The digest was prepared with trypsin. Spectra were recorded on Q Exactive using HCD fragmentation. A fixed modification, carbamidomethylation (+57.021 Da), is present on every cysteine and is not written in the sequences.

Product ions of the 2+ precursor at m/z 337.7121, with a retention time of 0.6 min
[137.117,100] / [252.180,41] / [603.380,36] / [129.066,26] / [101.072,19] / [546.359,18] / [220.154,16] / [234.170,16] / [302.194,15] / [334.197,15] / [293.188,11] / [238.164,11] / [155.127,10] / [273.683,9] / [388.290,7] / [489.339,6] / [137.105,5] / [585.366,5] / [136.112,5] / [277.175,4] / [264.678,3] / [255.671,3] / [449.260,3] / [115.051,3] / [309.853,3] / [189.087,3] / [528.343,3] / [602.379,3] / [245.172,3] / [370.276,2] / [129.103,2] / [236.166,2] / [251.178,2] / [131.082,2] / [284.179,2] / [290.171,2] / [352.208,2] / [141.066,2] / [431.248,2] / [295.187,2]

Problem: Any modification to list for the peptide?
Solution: Yes, the peptide bears a heavy SILAC label on K5 and a heavy SILAC label on K7.

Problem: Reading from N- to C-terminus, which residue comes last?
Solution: It is lysine (K).

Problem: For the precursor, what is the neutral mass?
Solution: Evaluating 2 × (m/z − 1.00728) gives 673.410 Da.

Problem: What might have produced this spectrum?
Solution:
#1 AGGTK[Label:13C(6)15N(2)]PK[Label:13C(6)15N(2)]	secure, 99%

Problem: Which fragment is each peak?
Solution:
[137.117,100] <y1-H2O> / [252.180,41] <y2> / [603.380,36] <y6> / [129.066,26] <b2> / [101.072,19] <a2> / [546.359,18] <y5> / [220.154,16] <TK[Label:13C(6)15N(2)]-H2O internal> / [234.170,16] <y2-H2O> / [302.194,15] <y6++> / [334.197,15] <?> / [293.188,11] <y6-H2O++> / [238.164,11] <TK[Label:13C(6)15N(2)] internal> / [155.127,10] <y1> / [273.683,9] <y5++> / [388.290,7] <y3> / [489.339,6] <y4> / [137.105,5] <?> / [585.366,5] <y6-H2O> / [136.112,5] <?> / [277.175,4] <GTK[Label:13C(6)15N(2)]-H2O internal> / [264.678,3] <y5-H2O++> / [255.671,3] <?> / [449.260,3] <?> / [115.051,3] <GG internal> / [309.853,3] <?> / [189.087,3] <?> / [528.343,3] <y5-H2O> / [602.379,3] <?> / [245.172,3] <y4++> / [370.276,2] <y3-H2O> / [129.103,2] <?> / [236.166,2] <y4-H2O++> / [251.178,2] <?> / [131.082,2] <?> / [284.179,2] <?> / [290.171,2] <?> / [352.208,2] <GGTK[Label:13C(6)15N(2)] internal> / [141.066,2] <?> / [431.248,2] <?> / [295.187,2] <GTK[Label:13C(6)15N(2)] internal>